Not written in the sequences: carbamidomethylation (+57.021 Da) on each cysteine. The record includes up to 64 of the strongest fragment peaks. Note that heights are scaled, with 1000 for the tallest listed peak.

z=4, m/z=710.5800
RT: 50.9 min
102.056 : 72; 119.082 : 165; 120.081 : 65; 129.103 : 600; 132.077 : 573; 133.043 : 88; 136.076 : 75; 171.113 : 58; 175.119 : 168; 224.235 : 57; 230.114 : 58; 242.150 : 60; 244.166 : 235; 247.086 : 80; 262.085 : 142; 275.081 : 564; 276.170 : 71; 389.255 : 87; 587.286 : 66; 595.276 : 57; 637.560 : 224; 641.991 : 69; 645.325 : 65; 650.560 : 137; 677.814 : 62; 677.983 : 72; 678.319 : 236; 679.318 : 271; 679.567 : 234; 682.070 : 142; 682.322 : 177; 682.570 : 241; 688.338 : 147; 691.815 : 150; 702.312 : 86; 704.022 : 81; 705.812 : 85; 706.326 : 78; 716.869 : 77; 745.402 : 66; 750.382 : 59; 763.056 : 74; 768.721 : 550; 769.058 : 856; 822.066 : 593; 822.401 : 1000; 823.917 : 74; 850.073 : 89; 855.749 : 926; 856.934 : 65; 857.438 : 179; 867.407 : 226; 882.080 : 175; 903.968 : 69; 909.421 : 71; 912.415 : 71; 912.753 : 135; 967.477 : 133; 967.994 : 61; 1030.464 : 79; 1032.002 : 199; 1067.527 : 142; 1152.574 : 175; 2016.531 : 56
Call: NCTCGLAEELEKEKSREQMSSQPK
Est. probability: 90%
Modified residues: only the fixed ones | Calculated monoisotopic mass: 2838.2946 Da | Mass error: -1.3 ppm | Explained intensity: 59% | Protein: Anamorsin (CIAPIN1, Q6FI81) | Organism: Homo sapiens | Order not shown by the fragments: G5-L6, E9-Q22, P23-K24
Explained peaks:
- Imm-E, 102.06
- y1-H2O, 129.10
- Imm-C(cam), 133.04
- internal-GLA, 242.15
- y2, 244.17
- a2, 247.09
- b2, 275.08
- y16(3+), 645.33
- y23(4+), 682.07
- y23(4+) 13C, 682.32
- y23(4+) 13C2, 682.57
- y17(3+), 688.34
- prec-NH3(4+), 706.33
- y20(3+), 768.72
- y20(3+) 13C, 769.06
- y21(3+), 822.07
- y21(3+) 13C, 822.40
- y22(3+), 855.75
- y16(2+), 967.48
- y17(2+), 1032.00
- y18(2+), 1067.53
- y20(2+), 1152.57

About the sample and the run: The material is from Homo sapiens. The sample: strain: K562; material: cytoplasmic fraction; extract: total protein; method: nanoLC-MS/MS Q Exactive Plus, data-dependent. enzyme=trypsin. Fragmentation type: HCD.